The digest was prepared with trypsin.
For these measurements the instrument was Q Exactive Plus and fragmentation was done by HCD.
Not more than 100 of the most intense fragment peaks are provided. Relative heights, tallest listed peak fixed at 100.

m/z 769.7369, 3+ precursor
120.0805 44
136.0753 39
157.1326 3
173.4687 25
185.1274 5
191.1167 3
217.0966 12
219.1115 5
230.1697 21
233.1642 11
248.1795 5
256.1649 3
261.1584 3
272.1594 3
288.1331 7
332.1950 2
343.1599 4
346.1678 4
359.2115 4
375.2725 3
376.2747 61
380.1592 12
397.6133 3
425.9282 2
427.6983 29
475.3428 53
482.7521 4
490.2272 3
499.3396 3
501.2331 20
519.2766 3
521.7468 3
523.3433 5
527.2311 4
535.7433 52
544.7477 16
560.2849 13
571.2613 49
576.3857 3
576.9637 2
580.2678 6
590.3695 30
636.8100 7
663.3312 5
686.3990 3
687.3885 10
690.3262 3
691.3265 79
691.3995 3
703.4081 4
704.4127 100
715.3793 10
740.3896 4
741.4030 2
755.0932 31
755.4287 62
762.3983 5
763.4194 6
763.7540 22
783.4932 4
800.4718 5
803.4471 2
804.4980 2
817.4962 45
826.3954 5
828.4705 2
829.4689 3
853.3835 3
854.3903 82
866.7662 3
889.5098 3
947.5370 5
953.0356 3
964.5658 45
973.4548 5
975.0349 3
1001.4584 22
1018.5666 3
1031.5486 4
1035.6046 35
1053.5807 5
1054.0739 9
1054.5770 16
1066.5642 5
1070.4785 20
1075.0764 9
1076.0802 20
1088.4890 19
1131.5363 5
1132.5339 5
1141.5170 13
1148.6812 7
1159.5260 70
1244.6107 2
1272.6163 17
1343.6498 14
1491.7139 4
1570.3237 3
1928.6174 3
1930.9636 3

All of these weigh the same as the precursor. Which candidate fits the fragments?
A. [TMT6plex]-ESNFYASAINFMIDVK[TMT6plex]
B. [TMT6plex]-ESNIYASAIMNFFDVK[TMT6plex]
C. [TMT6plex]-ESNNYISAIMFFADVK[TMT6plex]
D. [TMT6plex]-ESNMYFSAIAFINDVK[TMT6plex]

D fits best.

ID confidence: confident
Ions assigned: 376.2747 y1; 475.3428 y2; 590.3695 y3; 704.4127 y4; 817.4962 y5; 964.5658 y6; 1035.6046 y7; 1148.6812 y8; 359.2115 b1; 560.2849 b3; 691.3265 b4; 854.3903 b5; 1001.4584 b6; 1088.4890 b7; 1159.5260 b8; 1272.6163 b9; 1343.6498 b10; 686.3990 y4-H2O; 687.3885 y4-NH3; 800.4718 y5-NH3; 947.5370 y6-NH3; 1018.5666 y7-NH3; 1070.4785 b7-H2O; 1141.5170 b8-H2O; 663.3312 a4; 826.3954 a5; 1131.5363 a8; 1244.6107 a9; 157.1326 internal AI-CO; 185.1274 internal AI; 191.1167 internal AF-CO; 219.1115 internal AF; 233.1642 internal FI-CO; 256.1649 internal AIA; 261.1584 internal FI; 272.1594 internal SAI; 332.1950 internal IAF; 343.1599 internal IND; 490.2272 internal FIND; 120.0805 immonium F; 136.0753 immonium Y; 230.1697 tag ion; 1132.5339 a8 M+1